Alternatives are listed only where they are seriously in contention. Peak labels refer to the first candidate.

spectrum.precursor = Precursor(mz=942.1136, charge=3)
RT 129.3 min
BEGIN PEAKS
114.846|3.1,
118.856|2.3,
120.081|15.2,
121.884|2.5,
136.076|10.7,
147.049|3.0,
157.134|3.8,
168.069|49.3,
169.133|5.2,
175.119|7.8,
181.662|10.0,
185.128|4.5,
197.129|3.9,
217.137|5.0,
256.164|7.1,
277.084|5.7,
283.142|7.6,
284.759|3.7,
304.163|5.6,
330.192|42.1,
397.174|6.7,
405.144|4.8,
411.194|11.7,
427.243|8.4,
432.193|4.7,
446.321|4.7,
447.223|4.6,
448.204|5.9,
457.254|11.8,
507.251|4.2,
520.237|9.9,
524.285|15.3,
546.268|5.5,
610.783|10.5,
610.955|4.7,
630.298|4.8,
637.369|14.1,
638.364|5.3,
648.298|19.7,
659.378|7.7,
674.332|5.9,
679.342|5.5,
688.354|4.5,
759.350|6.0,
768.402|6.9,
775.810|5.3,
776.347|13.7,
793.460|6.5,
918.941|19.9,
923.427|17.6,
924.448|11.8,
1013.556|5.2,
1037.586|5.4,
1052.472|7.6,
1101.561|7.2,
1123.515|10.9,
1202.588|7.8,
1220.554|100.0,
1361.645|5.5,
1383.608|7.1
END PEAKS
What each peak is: 120.08 immonium F; 136.08 immonium Y; 157.13 int(AI-CO); 175.12 y1; 185.13 int(AI); 217.14 a2; 277.08 int(M[+15.9949]E); 283.14 int(PGQ); 304.16 y2; 405.14 int(GAM[+15.9949]E); 520.24 y4; 524.29 int(PGQGAI); 610.78 y11++; 648.30 y6; 768.40 b8; 776.35 y7; 923.43 y8; 1037.59 b11; 1052.47 y9; 1123.52 y10; 1220.55 y11; 1383.61 y12
Hits:
1. LMPGQGAIIGVGAM[+15.9949]EYPAEFQGASEER 0.90
Mods: oxidation on M14; Calculated mass: 2823.3208 Da; Error: -0.6 ppm; Matched intensity: 47%; Bond coverage: 12 of 26; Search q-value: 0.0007; From protein: Multifunctional 2-oxoglutarate metabolism enzyme (kgd, P9WIS5); Residues: 272-298; Organism: Mycobacterium tuberculosis; Observed mass: 2823.319 Da

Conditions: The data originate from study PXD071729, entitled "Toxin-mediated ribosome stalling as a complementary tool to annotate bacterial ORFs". organism=Mycobacterium tuberculosis H37Rv. Digestion was done with trypsin. Run on Orbitrap Eclipse.